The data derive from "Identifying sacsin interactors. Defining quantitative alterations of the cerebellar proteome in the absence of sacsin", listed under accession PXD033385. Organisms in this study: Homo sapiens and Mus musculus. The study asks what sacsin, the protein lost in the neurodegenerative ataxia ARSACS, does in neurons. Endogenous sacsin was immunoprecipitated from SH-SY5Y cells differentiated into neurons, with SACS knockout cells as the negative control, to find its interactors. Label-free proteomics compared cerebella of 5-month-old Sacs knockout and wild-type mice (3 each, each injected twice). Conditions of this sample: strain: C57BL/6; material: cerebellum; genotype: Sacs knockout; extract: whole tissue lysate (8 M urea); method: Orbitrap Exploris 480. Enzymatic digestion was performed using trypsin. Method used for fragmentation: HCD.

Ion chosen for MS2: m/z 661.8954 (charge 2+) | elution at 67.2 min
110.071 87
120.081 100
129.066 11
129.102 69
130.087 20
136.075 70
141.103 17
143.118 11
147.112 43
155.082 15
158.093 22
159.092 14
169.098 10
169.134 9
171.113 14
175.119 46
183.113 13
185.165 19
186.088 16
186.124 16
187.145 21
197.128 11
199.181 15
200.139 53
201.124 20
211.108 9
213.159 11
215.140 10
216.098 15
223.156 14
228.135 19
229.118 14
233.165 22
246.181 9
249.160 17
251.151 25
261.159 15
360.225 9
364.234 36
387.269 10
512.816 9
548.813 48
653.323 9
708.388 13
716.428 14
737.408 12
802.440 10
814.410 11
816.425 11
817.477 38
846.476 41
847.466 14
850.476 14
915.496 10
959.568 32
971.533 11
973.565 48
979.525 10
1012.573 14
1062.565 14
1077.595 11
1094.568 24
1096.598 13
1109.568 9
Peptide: LLHLMEILNVK [very high, 99%]
Monoisotopic mass: 1321.7792 Da
Share of listed intensity explained: 32%
Backbone bonds with an ion: 8 of 10
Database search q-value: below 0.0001
Ion assignments:
110.071 → imm H
129.102 → y1-H2O
130.087 → y1-NH3
147.112 → y1
199.181 → a2
246.181 → y2
360.225 → y3
364.234 → b3
548.813 → y9++
737.408 → b6
846.476 → y7
850.476 → b7
959.568 → y8
1077.595 → b9